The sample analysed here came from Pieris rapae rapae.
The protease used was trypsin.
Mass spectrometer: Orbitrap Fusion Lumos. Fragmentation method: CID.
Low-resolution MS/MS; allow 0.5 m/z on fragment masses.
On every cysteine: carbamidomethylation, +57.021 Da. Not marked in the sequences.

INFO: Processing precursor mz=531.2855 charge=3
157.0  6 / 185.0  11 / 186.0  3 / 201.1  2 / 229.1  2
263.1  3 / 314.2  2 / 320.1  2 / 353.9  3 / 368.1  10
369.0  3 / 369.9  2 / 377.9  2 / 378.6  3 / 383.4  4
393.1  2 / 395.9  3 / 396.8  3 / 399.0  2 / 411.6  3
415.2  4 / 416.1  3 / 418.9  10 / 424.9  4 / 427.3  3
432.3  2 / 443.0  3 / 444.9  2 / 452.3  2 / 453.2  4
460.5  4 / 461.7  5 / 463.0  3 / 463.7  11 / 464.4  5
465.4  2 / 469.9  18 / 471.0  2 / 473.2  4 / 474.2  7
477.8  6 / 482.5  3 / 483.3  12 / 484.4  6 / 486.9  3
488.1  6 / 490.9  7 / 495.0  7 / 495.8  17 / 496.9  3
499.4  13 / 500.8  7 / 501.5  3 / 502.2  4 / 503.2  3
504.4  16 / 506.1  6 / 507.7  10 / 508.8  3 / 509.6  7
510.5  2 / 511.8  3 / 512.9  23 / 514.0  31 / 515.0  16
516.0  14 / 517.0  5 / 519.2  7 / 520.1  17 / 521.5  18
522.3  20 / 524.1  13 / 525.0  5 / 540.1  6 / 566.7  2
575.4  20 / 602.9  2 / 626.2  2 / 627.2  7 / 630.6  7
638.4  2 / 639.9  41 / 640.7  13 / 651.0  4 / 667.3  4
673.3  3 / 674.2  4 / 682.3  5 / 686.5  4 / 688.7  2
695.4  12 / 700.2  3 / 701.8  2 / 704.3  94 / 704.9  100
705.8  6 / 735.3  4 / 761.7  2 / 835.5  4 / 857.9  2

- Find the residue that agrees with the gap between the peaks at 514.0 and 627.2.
  A gap of 113.2 fits leucine or isoleucine (L/I), residue mass 113.1.

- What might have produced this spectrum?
  ALEEALETPLNVHR [confident]

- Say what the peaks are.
  y5: 638.4
y6²⁺: 368.1
y7²⁺: 418.9
y8²⁺: 483.3
y10²⁺: 575.4
y11²⁺: 639.9
y12²⁺: 704.3
y13³⁺: 507.7
b2: 185.0
b5: 514.0
b6: 627.2
y12-H2O²⁺: 695.4